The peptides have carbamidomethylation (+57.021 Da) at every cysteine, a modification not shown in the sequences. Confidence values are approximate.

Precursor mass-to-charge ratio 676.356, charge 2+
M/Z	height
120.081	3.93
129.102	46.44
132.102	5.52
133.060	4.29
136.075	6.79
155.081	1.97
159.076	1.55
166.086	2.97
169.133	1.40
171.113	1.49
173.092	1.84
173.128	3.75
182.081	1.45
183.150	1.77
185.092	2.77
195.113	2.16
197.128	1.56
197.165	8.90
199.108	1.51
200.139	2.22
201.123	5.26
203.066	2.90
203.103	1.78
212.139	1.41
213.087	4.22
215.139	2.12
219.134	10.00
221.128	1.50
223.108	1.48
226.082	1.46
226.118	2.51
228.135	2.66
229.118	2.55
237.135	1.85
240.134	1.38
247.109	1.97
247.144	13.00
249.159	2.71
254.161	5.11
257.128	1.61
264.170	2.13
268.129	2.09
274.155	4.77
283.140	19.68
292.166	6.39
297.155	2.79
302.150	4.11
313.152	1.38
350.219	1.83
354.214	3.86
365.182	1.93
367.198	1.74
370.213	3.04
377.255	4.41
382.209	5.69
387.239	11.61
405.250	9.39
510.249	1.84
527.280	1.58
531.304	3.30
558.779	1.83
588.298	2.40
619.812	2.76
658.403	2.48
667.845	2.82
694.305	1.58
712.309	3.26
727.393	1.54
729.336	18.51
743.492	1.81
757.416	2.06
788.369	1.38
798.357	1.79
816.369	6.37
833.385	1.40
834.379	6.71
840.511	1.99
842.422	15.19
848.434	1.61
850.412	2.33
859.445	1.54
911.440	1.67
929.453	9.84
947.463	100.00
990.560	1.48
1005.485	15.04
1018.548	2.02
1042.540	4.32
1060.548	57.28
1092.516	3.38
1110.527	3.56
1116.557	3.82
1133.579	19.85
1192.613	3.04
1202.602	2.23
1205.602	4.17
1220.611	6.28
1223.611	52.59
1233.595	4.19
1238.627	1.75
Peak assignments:
m/z 132.102: y1 +L
m/z 219.134: y2 +S
m/z 694.305: y6
m/z 850.412: y7 +R
m/z 947.463: y8 +P
m/z 1060.548: y9 +L
m/z 1223.611: y10 +Y
m/z 292.166: b2 +KY
m/z 405.250: b3 +L
m/z 658.403: b5 +PR
m/z 1018.548: b8 +LCS
m/z 1133.579: b9 +D
m/z 1220.611: b10 +S
m/z 201.123: y2-H2O
m/z 833.385: y7-NH3
m/z 929.453: y8-H2O
m/z 1042.540: y9-H2O
m/z 1205.602: y10-H2O
m/z 274.155: b2-H2O
m/z 387.239: b3-H2O
m/z 1116.557: b9-NH3
m/z 558.779: b9-NH3++
m/z 1202.602: b10-H2O
m/z 264.170: a2
m/z 377.255: a3
m/z 990.560: a8
m/z 1192.613: a10
m/z 667.845: precursor-NH3++
m/z 203.066: int. SD
m/z 254.161: int. PR
m/z 527.280: int. PRLC
m/z 729.336: int. PRLCSD
m/z 136.075: imm Y
Likeliest peptide: KYLPRLCSDSL
Posterior probability: 99%
Also possible: none in contention
Molecular formula: C59H98N16O18S | Explained intensity: 58% | Species: Caenorhabditis elegans | Precursor neutral mass: 1350.697 Da | Residues whose order the peaks leave open: L6-S8

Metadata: Taxonomy: Caenorhabditis elegans. Experimental condition: strain: syp-4::ha(ie29); gfp::cosa-1(meIs8); genotype: HA-tagged SYP-4, GFP-tagged COSA-1; material: meiotic nuclei from germline; time: young adult (48 hours after L1); medium: peptone-enriched nematode growth medium with E. coli OP50; treatment: bait: anti-HA antibody (SYP-4::HA); extract: anti-HA immunoprecipitation, in-gel digestion. The sample was digested using chymotrypsin.